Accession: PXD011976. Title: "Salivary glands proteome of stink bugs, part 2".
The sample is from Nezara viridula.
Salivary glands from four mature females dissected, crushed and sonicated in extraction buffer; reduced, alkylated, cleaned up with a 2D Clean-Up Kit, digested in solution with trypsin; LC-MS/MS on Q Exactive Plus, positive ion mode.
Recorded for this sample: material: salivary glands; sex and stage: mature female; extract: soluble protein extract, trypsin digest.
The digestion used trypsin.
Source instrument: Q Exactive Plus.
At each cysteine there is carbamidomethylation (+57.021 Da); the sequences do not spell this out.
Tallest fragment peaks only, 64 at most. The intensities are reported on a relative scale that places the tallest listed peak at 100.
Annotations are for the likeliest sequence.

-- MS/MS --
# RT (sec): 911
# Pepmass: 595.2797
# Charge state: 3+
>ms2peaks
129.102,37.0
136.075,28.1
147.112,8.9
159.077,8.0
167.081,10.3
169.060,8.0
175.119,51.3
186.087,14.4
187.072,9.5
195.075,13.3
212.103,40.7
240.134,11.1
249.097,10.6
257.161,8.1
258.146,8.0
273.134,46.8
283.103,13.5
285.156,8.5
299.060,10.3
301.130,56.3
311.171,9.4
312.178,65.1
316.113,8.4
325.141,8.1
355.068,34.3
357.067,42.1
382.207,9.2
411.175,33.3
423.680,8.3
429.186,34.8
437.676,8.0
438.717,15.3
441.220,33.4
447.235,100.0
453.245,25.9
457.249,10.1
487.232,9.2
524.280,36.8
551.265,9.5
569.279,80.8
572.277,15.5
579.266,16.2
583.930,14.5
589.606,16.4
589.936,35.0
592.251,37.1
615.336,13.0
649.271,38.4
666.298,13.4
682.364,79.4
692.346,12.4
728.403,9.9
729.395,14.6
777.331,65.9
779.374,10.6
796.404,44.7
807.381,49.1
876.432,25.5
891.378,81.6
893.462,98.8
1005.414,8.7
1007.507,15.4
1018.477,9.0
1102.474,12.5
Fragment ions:
  136.075 immonium Y
  175.119 y1
  186.087 int GQ
  212.103 int NP
  273.134 a2
  301.130 b2
  312.178 y2
  325.141 b5++
  411.175 b3-H2O
  429.186 b3
  437.676 b7-NH3++
  438.717 y7-NH3++
  441.220 y3
  447.235 y7++
  453.245 int PNIQ
  551.265 y4-H2O
  569.279 y4
  589.606 p-NH3+++
  592.251 b4
  649.271 b5
  682.364 y5
  777.331 b6
  779.374 y6-NH3
  796.404 y6
  876.432 y7-NH3
  891.378 b7
  893.462 y7
  1007.507 y8
  1102.474 b9
ID: HYQYGQNPNIQEHR (99%)
Modified residues: none
Chemical formula: C77H110N26O24
Calculated mass: 1782.8186 Da
Mass error: -0.8 ppm
Share of listed intensity explained: 68%
Backbone bonds with an ion: 12 of 13
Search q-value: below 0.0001
Protein: Peptidase S1 domain-containing protein (NEZAVI_LOCUS10083, A0A9P0HG25)
Location: 84-97